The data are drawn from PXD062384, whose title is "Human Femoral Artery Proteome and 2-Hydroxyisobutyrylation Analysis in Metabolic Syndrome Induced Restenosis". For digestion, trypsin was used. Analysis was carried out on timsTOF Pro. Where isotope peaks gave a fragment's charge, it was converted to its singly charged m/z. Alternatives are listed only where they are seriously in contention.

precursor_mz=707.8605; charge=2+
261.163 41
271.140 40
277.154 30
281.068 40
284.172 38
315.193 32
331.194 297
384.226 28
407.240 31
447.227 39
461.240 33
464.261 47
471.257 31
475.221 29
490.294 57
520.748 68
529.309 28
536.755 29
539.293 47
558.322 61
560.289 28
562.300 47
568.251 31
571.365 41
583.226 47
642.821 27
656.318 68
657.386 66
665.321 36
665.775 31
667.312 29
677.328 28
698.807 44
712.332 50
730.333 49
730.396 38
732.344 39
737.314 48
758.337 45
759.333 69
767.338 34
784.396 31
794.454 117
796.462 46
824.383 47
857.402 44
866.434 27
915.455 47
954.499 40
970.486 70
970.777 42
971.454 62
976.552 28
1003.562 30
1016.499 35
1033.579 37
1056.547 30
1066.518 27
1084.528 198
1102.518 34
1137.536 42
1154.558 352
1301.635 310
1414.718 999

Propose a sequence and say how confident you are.
* LFAEC[Carbamidomethyl]HVINPSK - near certain

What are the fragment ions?
261.163 b(2), 331.194 y(3), 461.240 b(4), 464.261 internal HVIN, 558.322 y(5), 657.386 y(6), 730.333 a(6), 758.337 b(6), 794.454 y(7), 857.402 b(7), 954.499 y(8), 970.486 b(8), 1066.518 b(9)-18, 1084.528 b(9), 1137.536 y(10)-17, 1154.558 y(10), 1301.635 y(11), 1414.718 prec

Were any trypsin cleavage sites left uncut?
The peptide contains none.